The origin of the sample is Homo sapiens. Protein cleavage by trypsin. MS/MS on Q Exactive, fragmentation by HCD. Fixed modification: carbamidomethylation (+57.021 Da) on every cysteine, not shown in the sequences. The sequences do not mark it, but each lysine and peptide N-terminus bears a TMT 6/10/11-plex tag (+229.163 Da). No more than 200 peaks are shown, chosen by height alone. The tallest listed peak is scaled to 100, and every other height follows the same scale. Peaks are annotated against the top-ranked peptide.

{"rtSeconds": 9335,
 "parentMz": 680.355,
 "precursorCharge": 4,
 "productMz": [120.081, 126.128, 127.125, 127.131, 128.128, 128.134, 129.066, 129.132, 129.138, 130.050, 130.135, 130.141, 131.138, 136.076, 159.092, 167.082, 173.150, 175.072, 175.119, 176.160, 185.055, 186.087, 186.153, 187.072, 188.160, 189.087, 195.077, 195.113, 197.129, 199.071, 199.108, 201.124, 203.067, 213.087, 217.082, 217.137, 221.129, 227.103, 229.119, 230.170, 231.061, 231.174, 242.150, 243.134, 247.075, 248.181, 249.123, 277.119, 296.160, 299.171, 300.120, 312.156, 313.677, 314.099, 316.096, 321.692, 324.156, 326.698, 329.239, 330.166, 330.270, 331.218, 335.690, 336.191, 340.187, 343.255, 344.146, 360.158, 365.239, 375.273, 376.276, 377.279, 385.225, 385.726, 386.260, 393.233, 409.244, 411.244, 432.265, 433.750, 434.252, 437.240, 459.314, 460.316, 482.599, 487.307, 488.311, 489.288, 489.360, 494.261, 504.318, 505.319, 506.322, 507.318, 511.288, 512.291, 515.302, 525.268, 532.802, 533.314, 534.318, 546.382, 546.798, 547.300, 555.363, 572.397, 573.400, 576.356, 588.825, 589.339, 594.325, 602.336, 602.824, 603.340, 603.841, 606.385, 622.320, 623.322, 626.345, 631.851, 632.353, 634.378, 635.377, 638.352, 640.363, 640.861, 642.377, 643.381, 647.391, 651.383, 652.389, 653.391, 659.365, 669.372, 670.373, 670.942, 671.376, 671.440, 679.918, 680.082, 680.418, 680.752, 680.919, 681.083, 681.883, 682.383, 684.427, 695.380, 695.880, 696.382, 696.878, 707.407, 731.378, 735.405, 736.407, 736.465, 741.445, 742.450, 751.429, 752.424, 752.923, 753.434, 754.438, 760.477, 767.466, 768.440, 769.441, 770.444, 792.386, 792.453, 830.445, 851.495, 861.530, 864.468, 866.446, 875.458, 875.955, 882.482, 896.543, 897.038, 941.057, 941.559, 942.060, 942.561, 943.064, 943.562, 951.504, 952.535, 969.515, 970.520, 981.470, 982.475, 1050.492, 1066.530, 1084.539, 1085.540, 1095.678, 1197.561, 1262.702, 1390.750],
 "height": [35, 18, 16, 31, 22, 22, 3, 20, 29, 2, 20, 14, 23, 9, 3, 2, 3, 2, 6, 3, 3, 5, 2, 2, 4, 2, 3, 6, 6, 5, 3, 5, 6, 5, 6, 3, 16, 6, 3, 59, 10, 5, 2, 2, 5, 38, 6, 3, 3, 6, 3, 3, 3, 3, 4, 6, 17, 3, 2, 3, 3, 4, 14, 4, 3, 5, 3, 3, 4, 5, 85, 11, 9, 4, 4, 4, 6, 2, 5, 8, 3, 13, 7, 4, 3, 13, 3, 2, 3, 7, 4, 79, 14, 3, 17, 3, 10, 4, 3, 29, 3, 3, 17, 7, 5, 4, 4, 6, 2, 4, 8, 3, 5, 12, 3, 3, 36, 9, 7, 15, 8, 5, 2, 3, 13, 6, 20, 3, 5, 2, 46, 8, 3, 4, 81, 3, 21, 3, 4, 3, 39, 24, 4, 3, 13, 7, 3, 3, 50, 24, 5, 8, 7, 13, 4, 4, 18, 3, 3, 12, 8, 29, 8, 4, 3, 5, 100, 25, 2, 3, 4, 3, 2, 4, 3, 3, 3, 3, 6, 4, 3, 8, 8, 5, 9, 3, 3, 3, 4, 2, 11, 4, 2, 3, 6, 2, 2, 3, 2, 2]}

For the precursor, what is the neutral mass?
2717.391 Da, found by subtracting 1.00728 from the m/z and multiplying the difference by 4.

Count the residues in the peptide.
Residue count: 20.

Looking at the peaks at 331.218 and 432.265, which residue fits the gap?
gap=101.047; residue=threonine (T); residue mass=101.048

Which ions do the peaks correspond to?
imm(F) 120.081; reporter 126.128; reporter 127.125; reporter 127.131; reporter 128.128; reporter 128.134; reporter 129.132; reporter 129.138; reporter 130.135; reporter 130.141; reporter 131.138; DS-28 internal 175.072; DS-18 internal 185.055; GQ internal 186.087; SE-28 internal 189.087; PP internal 195.113; VP internal 197.129; SE-18 internal 199.071; PE-28 internal 199.108; DS internal 203.067; SE internal 217.082; TF-28 internal 221.129; PE internal 227.103; intact tag 230.170; intact tag+i 231.174; QI internal 242.150; EL internal 243.134; MD internal 247.075; TF internal 249.123; FE internal 277.119; LGQ internal 299.171; PPE internal 324.156; y3(2+) 326.698; b1 331.218; b4(2+) 335.690; b4(2+)+i 336.191; PEL internal 340.187; IMD internal 360.158; y1 376.276; y1+i 377.279; b5(2+) 385.225; b5(2+)+i 385.726; b2 432.265; b6(2+) 433.750; b6(2+)+i 434.252; PPEL internal 437.240; y2-18 487.307; y2-18+i 488.311; PPELG internal 494.261; y2 505.319; y2+i 506.322; b3-18 515.302; PELGQ internal 525.268; b3 533.314; b3+i 534.318; b8(2+) 546.798; b8(2+)+i 547.300; b9(2+) 603.340; b9(2+)+i 603.841; PPELGQ internal 622.320; PPELGQ internal+i 623.322; b10(2+) 631.851; b10(2+)+i 632.353; y3-18 634.378; y3-18+i 635.377; PELGQI internal 638.352; a4 642.377; a4+i 643.381; y3 652.389; y3+i 653.391; b4 670.373; b4+i 671.376; b11(2+) 695.880; b11(2+)+i 696.382; b11(2+)+2i 696.878; a5 741.445; a5+i 742.450; b5-18 751.429; b12(2+) 752.424; b12(2+)+i 752.923; y4 753.434; y4+i 754.438; b5 769.441; b5+i 770.444; y5-18 864.468; b14-18(2+) 866.446; b14(2+) 875.458; b14(2+)+i 875.955; y5 882.482; y6-18 951.504; y6 969.515; y6+i 970.520; y7-18 1066.530; y7 1084.539; y7+i 1085.540; y8-18 1197.561; b10 1262.702; b11 1390.750

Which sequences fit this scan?
TTTHVPPELGQIMDSETFEK [high]

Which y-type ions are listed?
y1, y2, y3, y4, y5, y6 and y7.

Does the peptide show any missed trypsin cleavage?
Missed cleavages: none.

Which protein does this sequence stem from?
CAAX prenyl protease 1 homolog (ZMPSTE24, O75844), residues 47 to 66.

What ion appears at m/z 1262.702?
The ion b10 accounts for m/z 1262.702: the first 10 residues (TTTHVPPELG), charge 1+.